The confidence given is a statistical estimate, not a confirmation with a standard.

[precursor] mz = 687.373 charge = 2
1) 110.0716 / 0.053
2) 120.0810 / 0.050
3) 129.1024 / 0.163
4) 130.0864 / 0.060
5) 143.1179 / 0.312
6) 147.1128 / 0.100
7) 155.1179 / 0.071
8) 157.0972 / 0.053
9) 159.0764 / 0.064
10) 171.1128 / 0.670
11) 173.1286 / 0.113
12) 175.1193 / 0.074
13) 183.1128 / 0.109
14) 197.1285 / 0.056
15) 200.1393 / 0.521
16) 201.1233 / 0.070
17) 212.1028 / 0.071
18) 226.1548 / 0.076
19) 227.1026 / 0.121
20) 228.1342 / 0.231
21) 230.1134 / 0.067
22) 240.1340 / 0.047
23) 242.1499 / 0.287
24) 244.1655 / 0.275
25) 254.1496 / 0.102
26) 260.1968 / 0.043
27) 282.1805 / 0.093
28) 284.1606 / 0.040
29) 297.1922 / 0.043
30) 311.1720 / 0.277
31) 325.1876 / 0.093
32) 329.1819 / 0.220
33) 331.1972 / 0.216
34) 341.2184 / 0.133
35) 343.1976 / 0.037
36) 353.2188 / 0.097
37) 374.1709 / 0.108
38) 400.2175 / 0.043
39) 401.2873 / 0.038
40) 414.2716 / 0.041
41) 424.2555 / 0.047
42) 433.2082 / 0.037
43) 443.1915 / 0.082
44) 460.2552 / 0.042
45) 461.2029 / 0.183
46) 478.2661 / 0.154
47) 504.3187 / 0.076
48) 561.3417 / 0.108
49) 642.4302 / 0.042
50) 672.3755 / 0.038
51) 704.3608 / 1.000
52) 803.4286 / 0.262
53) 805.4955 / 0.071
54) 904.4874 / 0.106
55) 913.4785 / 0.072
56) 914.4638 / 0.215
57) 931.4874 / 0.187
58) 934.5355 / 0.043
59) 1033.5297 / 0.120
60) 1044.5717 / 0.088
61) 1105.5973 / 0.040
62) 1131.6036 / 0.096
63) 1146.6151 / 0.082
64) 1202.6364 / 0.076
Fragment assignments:
ion	m/z
y1 +K	147.1128
y2 +L	260.1968
y4 +PF	504.3187
y5 +G	561.3417
y8 +SQQ	904.4874
y9 +E	1033.5297
y10 +L	1146.6151
b2 +NL	228.1342
b3 +L	341.2184
y1-H2O	129.1024
y1-NH3	130.0864
y6-NH3	672.3755
a2	200.1393
Imm-F	120.0810
Top candidate: NLLESQQGPFLK
Assignment confidence: 95%
Mods: none
Calculated monoisotopic mass: 1372.7351 Da
Bond coverage: 7 of 11
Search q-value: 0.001
Precursor neutral mass: 1372.731 Da
Order not fixed by the main ion series: N1-L2, S5-Q7, P9-F10
Probably mixed in: VAASIQVPEFSPK, 2+, precursor 686.88. Ions: b2 171.1128, b3 242.1499, y2 244.1655, b4 329.1819, y3 331.1972, y4 478.2661, y6 704.3608, y7 803.4286, y8 931.4874, y9 1044.5717, y10 1131.6036, y11 1202.6364

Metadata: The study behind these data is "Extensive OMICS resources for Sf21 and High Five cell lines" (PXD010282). Organisms in this study: Spodoptera frugiperda and Trichoplusia ni. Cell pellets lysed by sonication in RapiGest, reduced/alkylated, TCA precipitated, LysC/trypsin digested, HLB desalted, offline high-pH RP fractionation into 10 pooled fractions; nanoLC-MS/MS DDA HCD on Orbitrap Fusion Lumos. Sample details: strain: Sf21; material: cells; extract: tryptic peptides, high pH reversed-phase prefractionated; method: MaxQuant Andromeda peak list, HCD FTMS. The digest was prepared with trypsin. Multiply charged fragments may be listed at their singly charged m/z, since the data were charge-deconvoluted.